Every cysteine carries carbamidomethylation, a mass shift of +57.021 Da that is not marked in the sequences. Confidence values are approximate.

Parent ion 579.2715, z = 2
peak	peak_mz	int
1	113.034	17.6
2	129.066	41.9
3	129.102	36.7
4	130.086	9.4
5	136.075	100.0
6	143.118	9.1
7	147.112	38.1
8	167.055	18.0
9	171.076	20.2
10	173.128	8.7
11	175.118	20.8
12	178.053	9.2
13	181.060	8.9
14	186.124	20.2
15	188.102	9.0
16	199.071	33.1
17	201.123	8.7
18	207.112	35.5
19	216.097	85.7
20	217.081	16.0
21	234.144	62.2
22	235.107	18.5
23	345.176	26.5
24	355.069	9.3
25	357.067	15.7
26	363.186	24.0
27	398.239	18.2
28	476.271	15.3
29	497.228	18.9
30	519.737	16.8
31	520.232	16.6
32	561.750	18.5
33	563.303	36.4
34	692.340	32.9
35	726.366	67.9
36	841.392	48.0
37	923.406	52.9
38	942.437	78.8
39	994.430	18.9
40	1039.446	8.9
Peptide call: TNTDYSLESK
Estimated probability: 99%
Other possibilities: -
Elemental formula: C48H76N12O21
Theoretical neutral mass: 1156.5248 Da
Share of listed intensity explained: 65%
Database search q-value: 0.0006
Source protein: Uncharacterized protein (DDB_G0267496, Q55GV6)
Position in protein: 624-633
Measured neutral mass: 1156.528 Da
Order not shown by the fragments: T1-N2
Annotated peaks: 129.102 y1-H2O, 130.086 y1-NH3, 136.075 immonium Y, 147.112 y1, 173.128 int(SL-CO), 188.102 a2, 199.071 b2-NH3, 201.123 int(SL), 216.097 b2, 217.081 int(TD), 234.144 y2, 345.176 y3-H2O, 363.186 y3, 476.271 y4, 519.737 y9-H2O²⁺, 520.232 y9-NH3²⁺, 563.303 y5, 726.366 y6, 841.392 y7, 942.437 y8, 1039.446 y9-NH3

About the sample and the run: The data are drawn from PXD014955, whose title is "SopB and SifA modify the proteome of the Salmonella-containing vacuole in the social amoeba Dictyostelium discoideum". Species in the dataset: Dictyostelium discoideum and Salmonella enterica subsp. enterica serovar Typhimurium str. 14028S. Vacuole-enriched fractions run on NuPAGE 4-12% gel, each lane cut into 10 slices, reduced, alkylated, in-gel trypsin digestion, C18 desalting; nano-LC (EASY-nLC 1000, 15 cm C18, 30 min gradient) on Q Exactive Plus, DDA top-10 HCD. Protein digestion was performed with trypsin. Fragmentation type: HCD.